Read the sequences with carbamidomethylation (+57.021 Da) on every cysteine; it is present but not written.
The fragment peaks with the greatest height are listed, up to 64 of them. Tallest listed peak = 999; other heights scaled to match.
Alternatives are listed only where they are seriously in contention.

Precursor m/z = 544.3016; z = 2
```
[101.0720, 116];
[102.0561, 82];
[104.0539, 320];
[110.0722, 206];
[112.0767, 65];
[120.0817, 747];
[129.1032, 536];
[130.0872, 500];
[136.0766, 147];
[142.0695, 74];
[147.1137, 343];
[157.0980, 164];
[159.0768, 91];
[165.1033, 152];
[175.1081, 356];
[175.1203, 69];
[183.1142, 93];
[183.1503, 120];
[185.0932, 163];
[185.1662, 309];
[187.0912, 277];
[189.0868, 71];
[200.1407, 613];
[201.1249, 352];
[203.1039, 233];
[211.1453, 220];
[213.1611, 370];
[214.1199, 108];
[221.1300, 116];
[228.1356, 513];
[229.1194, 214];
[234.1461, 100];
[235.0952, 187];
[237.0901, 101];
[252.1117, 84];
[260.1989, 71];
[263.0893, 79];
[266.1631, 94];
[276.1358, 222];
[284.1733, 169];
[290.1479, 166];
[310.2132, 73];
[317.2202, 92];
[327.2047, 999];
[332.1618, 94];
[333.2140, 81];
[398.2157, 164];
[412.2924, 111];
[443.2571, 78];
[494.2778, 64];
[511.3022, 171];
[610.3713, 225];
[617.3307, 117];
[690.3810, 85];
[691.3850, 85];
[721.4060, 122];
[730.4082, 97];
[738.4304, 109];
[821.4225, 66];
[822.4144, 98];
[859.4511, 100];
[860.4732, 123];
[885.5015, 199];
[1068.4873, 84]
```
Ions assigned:
* 147.1137 = y1 +K
* 284.1733 = y2 +H
* 398.2157 = y3 +N
* 511.3022 = y4 +L
* 610.3713 = y5 +V
* 738.4304 = y6 +Q
* 885.5015 = y7 +F
* 443.2571 = y7++
* 203.1039 = b2 +TT
* 690.3810 = b6
* 129.1032 = y1-H2O
* 130.0872 = y1-NH3
* 266.1631 = y2-H2O
* 494.2778 = y4-NH3
* 721.4060 = y6-NH3
* 185.0932 = b2-H2O
* 332.1618 = b3-H2O
* 175.1081 = a2
* 327.2047 = int. VLN
* 101.0720 = immonium Q
* 110.0722 = immonium H
* 120.0817 = immonium F
Putative IDs:
1. TTFQVLNHK: 99%
Chemical formula: C49H78N14O14; Calculated mass: 1086.5822 Da; Matched intensity: 46%; Bond coverage: 7 of 8; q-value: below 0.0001; Protein match: ER membrane protein complex subunit 1 (CAALFM_C501410CA, A0A1D8PN56); Residues: 763-771; Organism: Candida albicans; Order not fixed by the main ion series: none

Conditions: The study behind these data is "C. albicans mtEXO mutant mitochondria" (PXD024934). Sample source (organism): Candida albicans. Experimental condition: material: isolated mitochondria; extract: FASP trypsin digest. Cleaved with trypsin. Recorded with HCD fragmentation (instrument: LTQ Orbitrap Elite).